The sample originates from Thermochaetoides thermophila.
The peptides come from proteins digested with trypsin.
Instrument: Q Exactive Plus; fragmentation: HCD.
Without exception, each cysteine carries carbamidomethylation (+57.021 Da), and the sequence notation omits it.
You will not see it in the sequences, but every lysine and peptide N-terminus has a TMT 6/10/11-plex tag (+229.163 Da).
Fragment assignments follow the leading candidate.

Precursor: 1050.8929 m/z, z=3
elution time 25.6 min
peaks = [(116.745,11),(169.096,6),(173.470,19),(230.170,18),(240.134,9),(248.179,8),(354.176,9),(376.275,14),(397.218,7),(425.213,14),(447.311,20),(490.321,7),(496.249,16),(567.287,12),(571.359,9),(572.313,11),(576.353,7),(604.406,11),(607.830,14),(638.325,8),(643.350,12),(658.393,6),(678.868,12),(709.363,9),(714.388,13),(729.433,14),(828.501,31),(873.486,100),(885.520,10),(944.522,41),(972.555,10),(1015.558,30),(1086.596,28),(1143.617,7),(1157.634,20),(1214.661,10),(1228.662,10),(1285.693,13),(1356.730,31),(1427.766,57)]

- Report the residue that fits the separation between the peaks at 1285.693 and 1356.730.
  The gap is 71.037, which matches alanine (A), residue mass 71.037.

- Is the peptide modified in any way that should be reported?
  No, none.

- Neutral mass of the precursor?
  By the relation M = (m/z − 1.00728) × 3, M is 3149.657 Da.

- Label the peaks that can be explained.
  376.275: y1 +K, 447.311: y2 +A, 576.353: y3 +E, 873.486: y6 +PAE, 944.522: y7 +A, 1015.558: y8 +A, 1157.634: y10 +AA, 1228.662: y11 +A, 714.388: y14^2+ +GAA, 571.359: b3 +DLL, 658.393: b4 +S, 729.433: b5 +A, 828.501: b6 +V, 885.520: b7 +G, 972.555: b8 +S, 1086.596: b10 +GG, 1143.617: b11 +G, 1214.661: b12 +A, 1285.693: b13 +A, 1356.730: b14 +A, 1427.766: b15 +A, 169.096: int AP, 240.134: int AAP, 354.176: int PAAGG, 425.213: int PAAGGA, 230.170: intact tag

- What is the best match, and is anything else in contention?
  DLLSAVGSGGGAAAAPAAGGAAAAAAAPAEEAK (confidence 99%)

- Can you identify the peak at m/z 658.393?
  The peak at m/z 658.393 comes from b4, that is, the first 4 residues (DLLS), charge 1+.

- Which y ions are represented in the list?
  y1, y2, y3, y6, y7, y8, y10, y11 and y14.

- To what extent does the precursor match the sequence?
  Against the calculated m/z of 1050.8980, the error is -4.9 ppm.